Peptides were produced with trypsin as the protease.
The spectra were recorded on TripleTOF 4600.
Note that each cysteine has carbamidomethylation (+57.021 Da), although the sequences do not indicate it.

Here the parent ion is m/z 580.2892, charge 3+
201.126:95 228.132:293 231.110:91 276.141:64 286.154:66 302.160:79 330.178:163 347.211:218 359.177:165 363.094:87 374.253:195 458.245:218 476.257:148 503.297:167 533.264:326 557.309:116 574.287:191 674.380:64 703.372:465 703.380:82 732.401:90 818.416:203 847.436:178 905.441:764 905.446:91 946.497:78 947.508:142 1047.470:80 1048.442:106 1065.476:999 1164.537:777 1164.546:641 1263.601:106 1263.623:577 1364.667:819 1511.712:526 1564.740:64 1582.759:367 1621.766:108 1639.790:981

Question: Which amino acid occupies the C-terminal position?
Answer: Arginine [R].

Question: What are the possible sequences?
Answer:
1. VGAFTVVCSDAEEAKR, 99%

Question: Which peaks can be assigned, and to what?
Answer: {"201.13": "int(TV)", "228.13": "b3+", "359.18": "int(VVC)", "374.25": "y3+", "458.25": "b5-H2O+", "476.26": "b5+", "503.30": "y4+", "557.31": "b6-H2O+", "574.29": "p-H2O+++", "674.38": "b7+", "703.37": "y6+", "818.42": "y7+", "905.44": "y8+", "1047.47": "y9-H2O+", "1048.44": "y9-NH3+", "1065.48": "y9+", "1164.54": "y10+", "1263.60": "y11+", "1364.67": "y12+", "1511.71": "y13+", "1564.74": "b15+", "1582.76": "y14+", "1621.77": "y15-H2O+", "1639.79": "y15+"}

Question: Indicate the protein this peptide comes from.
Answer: Aspartate aminotransferase (got2.L, Q7SZS3), residues 285 to 300; the same sequence is also encoded elsewhere (other genes: 1).

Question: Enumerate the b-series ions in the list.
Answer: b3, b5, b7 and b15.

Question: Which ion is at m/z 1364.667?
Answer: The signal at m/z 1364.667 is annotated y12+: the last 12 residues (TVVCSDAEEAKR), charge 1+.

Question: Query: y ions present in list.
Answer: y3, y4, y6, y7, y8, y9, y10, y11, y12, y13, y14 and y15.